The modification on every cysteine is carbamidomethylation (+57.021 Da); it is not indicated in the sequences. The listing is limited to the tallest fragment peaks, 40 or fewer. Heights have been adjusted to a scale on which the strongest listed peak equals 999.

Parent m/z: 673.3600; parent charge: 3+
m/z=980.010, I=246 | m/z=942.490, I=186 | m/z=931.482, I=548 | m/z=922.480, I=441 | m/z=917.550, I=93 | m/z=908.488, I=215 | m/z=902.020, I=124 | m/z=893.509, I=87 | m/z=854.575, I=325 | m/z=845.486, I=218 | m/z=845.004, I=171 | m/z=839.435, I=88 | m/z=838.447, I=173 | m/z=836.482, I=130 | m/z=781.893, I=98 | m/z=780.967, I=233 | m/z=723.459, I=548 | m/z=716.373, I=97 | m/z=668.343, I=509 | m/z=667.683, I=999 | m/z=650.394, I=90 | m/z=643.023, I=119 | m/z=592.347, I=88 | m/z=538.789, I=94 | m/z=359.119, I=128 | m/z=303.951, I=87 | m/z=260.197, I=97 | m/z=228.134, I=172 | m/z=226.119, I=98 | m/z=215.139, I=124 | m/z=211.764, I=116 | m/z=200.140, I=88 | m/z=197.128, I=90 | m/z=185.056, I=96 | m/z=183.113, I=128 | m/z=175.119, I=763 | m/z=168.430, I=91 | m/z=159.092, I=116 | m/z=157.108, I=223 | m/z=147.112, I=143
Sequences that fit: no reliable match
Observed mass: 2017.058 Da

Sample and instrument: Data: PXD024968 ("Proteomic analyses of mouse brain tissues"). Source species: Mus musculus. The proteins underwent trypsin digestion. Run on Q Exactive HF, fragmented with HCD.